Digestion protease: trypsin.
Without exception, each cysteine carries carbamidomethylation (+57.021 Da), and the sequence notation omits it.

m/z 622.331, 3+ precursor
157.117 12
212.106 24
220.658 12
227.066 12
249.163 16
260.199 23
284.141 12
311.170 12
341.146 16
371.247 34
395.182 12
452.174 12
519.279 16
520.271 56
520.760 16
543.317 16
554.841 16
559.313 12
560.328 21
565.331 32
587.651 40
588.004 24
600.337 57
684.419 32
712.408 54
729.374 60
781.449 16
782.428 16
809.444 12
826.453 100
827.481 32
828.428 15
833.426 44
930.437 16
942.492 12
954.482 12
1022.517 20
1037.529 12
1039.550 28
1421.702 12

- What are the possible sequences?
  RLTPPFNPNVEGPADLK (secure, 99%)

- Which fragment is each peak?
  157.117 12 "?"
212.106 24 "internal NP"
220.658 12 "?"
227.066 12 "?"
249.163 16 "?"
260.199 23 "y2"
284.141 12 "?"
311.170 12 "internal PNV"
341.146 16 "internal GPAD"
371.247 34 "b3"
395.182 12 "?"
452.174 12 "?"
519.279 16 "b9^2"
520.271 56 "y10^2"
520.760 16 "?"
543.317 16 "y5"
554.841 16 "?"
559.313 12 "?"
560.328 21 "?"
565.331 32 "b5"
587.651 40 "?"
588.004 24 "?"
600.337 57 "y6"
684.419 32 "a6"
712.408 54 "b6"
729.374 60 "y7"
781.449 16 "?"
782.428 16 "?"
809.444 12 "b7-NH3"
826.453 100 "b7"
827.481 32 "?"
828.428 15 "y8"
833.426 44 "?"
930.437 16 "?"
942.492 12 "y9"
954.482 12 "?"
1022.517 20 "y10-NH3"
1037.529 12 "b9"
1039.550 28 "y10"
1421.702 12 "?"

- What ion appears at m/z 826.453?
  The ion at m/z 826.453 is b7, corresponding to the first 7 residues (RLTPPFN), charge 1+.

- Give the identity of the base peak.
  The identity of the m/z 826.453 peak is b7: the first 7 residues (RLTPPFN), charge 1+.